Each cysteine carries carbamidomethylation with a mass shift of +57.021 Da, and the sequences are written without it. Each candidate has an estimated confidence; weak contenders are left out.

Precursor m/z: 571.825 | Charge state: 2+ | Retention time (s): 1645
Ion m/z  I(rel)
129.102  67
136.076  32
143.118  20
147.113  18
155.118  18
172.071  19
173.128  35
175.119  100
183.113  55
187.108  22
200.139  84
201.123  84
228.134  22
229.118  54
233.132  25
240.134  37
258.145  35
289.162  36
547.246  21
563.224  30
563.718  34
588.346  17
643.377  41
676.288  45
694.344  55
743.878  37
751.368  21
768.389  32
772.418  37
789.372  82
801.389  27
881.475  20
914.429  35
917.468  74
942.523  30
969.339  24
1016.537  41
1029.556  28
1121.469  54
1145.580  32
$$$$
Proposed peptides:
1. LSGLEAPSLQK, 95%
PTMs: none
Molecular formula: C50H87N13O17
Calculated mass: 1141.6343 Da
Matched intensity: 30%
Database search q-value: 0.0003
Species: Homo sapiens
Stretches of unproven order: A6-Q10
Fragment matches: y1 147.113, y6 643.377, y7 772.418, y9 942.523, y10 1029.556, b2 201.123, b3 258.145, y1-H2O 129.102, b2-H2O 183.113, b3-H2O 240.134, a2 173.128

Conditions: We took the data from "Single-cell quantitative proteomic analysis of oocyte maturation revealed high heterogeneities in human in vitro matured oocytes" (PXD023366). Species: Homo sapiens. Sample conditions: material: oocyte (single cell); time: metaphase II; treatment: in vitro maturation. The proteins underwent trypsin digestion. The measurements used Q Exactive HF as the mass spectrometer and HCD for fragmentation.